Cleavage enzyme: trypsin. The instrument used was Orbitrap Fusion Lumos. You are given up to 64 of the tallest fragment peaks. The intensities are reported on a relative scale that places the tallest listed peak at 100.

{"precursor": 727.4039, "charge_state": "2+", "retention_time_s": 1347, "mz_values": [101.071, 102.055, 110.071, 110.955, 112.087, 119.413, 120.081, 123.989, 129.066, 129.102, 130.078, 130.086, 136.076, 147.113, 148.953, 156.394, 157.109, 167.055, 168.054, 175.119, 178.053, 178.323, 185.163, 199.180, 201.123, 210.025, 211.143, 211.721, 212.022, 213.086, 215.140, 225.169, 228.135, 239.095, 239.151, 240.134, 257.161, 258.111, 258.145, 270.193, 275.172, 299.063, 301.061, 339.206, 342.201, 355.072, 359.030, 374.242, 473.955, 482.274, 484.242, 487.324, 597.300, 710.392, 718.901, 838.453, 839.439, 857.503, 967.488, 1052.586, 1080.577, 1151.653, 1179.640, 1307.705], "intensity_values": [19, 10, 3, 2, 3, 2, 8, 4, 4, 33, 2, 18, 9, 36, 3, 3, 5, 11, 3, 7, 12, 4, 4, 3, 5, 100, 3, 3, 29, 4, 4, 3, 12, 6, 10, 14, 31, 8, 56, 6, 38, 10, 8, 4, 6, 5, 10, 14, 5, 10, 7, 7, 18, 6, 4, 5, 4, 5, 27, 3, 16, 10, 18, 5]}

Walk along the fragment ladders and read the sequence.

The precursor ion (m/z 727.4039, charge 2+) has a neutral mass of 1452.793 Da.

For the y series, read from the C-terminus and start from water plus a proton (19.018):
y1 147.113: +128.095 = K
y2 275.172: +128.059 = Q
y3 374.242: +99.070 = V
y4 487.324: +113.082 = L/I
y(n) 857.503: +370.179 = a gap (residues unknown)
The gap from the last y ion to the whole peptide (MH+) is 596.30, which corresponds to a gap (residues unknown)

b ions in order from the N-terminus, measured from a proton (1.007):
b2 270.193: +269.186 = a gap (could be L/I + R, in either order)
b4 482.274: +212.081 = a gap (could be D + P, in either order)
b5 597.300: +115.026 = D
b6 710.392: +113.092 = L/I
b7 838.453: +128.061 = Q
b8 967.488: +129.035 = E
b9 1080.577: +113.089 = L/I
b10 1179.640: +99.063 = V
b11 1307.705: +128.065 = Q
Difference between MH+ less water and the last b ion: 128.08 = K

Together the steps give [269.186][212.081]DLQELVQK, with each open stretch written as its mass. Each L may be isoleucine.

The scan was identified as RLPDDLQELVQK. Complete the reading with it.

RL weighs 269.185, for the gap of 269.186.
PD weighs 212.080, for the gap of 212.081.
Its calculated mass is 1452.794 Da, and the precursor gives 1452.793.

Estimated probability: 99%
Explained peaks: imm Q (101.071); imm E (102.055); imm R-NH3 (112.087); y1-H2O (129.102); y1-NH3 (130.086); y1 (147.113); y2-H2O (257.161); y2-NH3 (258.145); b2 (270.193); y2 (275.172); internal ELV (342.201); y3 (374.242); b4 (482.274); b8²⁺ (484.242); y4 (487.324); b5 (597.300); b6 (710.392); precursor-NH3²⁺ (718.901); b7 (838.453); y7 (857.503); b8 (967.488); b9 (1080.577); b10 (1179.640); b11 (1307.705)